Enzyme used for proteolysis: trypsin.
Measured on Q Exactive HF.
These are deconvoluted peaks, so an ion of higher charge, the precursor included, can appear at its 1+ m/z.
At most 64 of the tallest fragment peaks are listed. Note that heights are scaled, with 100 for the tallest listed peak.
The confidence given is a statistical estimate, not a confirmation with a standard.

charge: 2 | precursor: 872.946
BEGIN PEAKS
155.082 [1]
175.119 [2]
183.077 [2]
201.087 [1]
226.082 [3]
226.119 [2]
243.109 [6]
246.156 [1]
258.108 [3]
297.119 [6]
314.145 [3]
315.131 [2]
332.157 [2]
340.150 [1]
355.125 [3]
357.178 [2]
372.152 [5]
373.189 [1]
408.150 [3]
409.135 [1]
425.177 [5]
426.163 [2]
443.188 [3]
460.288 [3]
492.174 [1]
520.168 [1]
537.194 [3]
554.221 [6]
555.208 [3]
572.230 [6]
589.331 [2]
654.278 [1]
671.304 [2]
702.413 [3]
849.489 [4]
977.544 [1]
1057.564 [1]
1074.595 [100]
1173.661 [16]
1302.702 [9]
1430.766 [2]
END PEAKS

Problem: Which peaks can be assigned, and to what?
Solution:
- 175.12: y1
- 183.08: b2-H2O
- 201.09: b2
- 226.12: int(PQ)
- 243.11: int(NQ)
- 246.16: y2
- 258.11: int(QE)
- 297.12: b3-H2O
- 314.15: int(ANQ)
- 315.13: b3
- 357.18: int(QEV)
- 372.15: int(NQE)
- 373.19: int(PQF)
- 425.18: b4-H2O
- 426.16: b4-NH3
- 443.19: b4
- 460.29: y4
- 554.22: b5-H2O
- 555.21: b5-NH3
- 572.23: b5
- 589.33: y5
- 654.28: b6-NH3
- 671.30: b6
- 702.41: y6
- 849.49: y7
- 977.54: y8
- 1057.56: y9-NH3
- 1074.60: y9
- 1173.66: y10
- 1302.70: y11
- 1430.77: y12

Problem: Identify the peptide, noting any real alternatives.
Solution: EANQEVPQFLETIAR (prob. 0.99)